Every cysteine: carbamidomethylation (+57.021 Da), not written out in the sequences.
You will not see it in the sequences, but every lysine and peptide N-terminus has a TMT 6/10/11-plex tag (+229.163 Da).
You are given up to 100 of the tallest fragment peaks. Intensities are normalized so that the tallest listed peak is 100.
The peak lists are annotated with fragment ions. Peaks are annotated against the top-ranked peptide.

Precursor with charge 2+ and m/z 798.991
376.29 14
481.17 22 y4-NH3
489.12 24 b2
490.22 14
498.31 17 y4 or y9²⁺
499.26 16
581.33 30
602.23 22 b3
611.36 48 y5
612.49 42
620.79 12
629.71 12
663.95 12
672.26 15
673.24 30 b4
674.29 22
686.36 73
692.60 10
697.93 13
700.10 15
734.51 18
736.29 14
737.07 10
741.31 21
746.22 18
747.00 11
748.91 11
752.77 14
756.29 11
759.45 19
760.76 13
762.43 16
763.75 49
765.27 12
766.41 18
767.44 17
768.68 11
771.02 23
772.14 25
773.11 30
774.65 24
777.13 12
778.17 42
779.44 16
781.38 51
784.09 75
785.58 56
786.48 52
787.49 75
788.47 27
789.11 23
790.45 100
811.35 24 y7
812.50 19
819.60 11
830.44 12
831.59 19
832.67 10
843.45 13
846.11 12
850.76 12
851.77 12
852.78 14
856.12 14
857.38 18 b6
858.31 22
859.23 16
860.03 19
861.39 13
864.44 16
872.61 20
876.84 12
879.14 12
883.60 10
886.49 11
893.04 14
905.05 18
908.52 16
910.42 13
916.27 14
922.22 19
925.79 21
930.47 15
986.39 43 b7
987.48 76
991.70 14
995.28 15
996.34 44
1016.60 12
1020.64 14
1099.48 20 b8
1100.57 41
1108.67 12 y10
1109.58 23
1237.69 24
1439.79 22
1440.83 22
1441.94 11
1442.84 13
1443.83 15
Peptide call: MQLALAEIPLLR (prob. 98%)
Modifications: only the fixed ones
Formula: C70[13C]4H130N17[15N]O18S
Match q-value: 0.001
From protein: Putative GTP-binding protein 6 (Gtpbp6, Q3U6U5)
Protein positions: 208-219
Taxon: Mus musculus
Order not shown by the fragments: M1-Q2, P9-R12

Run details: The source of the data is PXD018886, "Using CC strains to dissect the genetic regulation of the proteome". This sample is of Mus musculus origin. Experimental condition: material: liver; strain: Collaborative Cross inbred strains (mixed); mixed: 10 Collaborative Cross mice of both sexes plus pooled reference channel. Proteins were subjected to digestion with trypsin. The spectra come from Orbitrap Fusion Lumos, and fragmentation was by CID. Low-resolution MS/MS; allow 0.5 m/z on fragment masses.